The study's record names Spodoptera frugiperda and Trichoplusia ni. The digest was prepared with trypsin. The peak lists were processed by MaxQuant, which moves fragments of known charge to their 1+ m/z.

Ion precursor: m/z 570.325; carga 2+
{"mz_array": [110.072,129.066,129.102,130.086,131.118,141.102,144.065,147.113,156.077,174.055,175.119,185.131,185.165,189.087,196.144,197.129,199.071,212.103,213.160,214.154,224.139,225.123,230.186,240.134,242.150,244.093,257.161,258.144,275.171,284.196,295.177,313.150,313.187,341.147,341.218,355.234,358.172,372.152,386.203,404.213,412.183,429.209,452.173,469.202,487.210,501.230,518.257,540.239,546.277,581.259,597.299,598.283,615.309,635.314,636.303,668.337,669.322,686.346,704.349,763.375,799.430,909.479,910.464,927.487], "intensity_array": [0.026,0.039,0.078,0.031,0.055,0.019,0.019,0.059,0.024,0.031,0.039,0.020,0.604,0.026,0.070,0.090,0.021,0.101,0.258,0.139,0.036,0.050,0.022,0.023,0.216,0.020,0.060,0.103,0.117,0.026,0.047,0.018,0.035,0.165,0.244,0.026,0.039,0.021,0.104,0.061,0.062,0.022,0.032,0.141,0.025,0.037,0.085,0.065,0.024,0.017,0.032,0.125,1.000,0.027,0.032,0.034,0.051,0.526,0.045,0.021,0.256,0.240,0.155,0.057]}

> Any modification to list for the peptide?
Nope.

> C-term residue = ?
K = lysine.

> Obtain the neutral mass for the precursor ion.
1138.635 Da = 2 × (m/z − 1.00728).

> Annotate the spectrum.
129.102 -> y1-H2O, 130.086 -> y1-NH3, 147.113 -> y1, 185.165 -> a2, 212.103 -> internal PN, 213.160 -> b2, 214.154 -> internal LQ-CO, 242.150 -> internal LQ, 244.093 -> internal NE, 257.161 -> y2-H2O, 258.144 -> y2-NH3, 275.171 -> y2, 313.187 -> internal QIA, 341.147 -> internal PNE, 341.218 -> b3, 355.234 -> internal LQI, 372.152 -> internal NEQ, 386.203 -> y3-H2O, 404.213 -> y3, 412.183 -> internal APNE, 469.202 -> internal PNEQ, 501.230 -> y4-NH3, 518.257 -> y4, 597.299 -> y5-H2O, 598.283 -> y5-NH3, 615.309 -> y5, 668.337 -> y6-H2O, 669.322 -> y6-NH3, 686.346 -> y6, 799.430 -> y7, 909.479 -> y8-H2O, 910.464 -> y8-NH3, 927.487 -> y8

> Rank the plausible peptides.
VLQIAPNEQK
Match probability: 99%
Next best: n/a

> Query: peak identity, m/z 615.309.
At m/z 615.309 the ion is y5, which denotes the last 5 residues (PNEQK), charge 1+.

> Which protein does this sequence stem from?
Signal recognition particle subunit SRP72 (SFRICE_007938, A0A2H1V6P4, Spodoptera frugiperda), residues 35 to 44; it is shared, with other genes numbering 1.

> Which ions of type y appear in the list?
y1, y2, y3, y4, y5, y6, y7 and y8.

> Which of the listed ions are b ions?
b2 and b3.